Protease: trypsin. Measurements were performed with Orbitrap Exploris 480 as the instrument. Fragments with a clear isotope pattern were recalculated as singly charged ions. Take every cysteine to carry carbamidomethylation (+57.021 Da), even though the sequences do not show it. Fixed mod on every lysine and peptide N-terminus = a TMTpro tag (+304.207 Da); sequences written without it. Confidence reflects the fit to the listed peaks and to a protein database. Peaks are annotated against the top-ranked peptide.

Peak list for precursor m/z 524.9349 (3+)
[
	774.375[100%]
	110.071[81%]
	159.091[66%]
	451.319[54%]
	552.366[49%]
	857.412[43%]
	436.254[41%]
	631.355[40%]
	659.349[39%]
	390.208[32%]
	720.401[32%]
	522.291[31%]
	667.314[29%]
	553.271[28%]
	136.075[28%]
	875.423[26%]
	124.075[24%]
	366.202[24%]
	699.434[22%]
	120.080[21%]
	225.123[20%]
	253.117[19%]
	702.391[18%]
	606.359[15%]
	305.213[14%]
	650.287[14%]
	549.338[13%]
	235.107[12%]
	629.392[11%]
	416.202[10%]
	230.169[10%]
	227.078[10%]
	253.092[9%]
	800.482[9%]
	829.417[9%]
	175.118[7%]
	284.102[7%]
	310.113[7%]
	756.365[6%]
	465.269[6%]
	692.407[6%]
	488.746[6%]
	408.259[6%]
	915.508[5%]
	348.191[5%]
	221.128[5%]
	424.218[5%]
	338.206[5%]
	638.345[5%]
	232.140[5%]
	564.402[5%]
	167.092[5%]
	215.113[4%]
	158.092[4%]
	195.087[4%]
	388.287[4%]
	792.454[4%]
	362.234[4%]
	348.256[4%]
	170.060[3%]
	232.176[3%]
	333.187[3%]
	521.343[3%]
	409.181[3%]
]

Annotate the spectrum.
159.091: imm W; 436.254: b1; 390.208: y4; 720.401: b4; 667.314: y6; 553.271: y5; 136.075: imm Y; 702.391: b4-H2O; 606.359: b3; 305.213: intact tag; 650.287: y6-NH3; 549.338: b2; 175.118: y1; 692.407: a4; 408.259: a1; 232.140: y2; 215.113: y2-NH3; 158.092: y1-NH3; 333.187: y3; 521.343: a2

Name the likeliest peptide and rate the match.
MIGNWNYGTGR
How sure: confident, 99%
Runners-up: -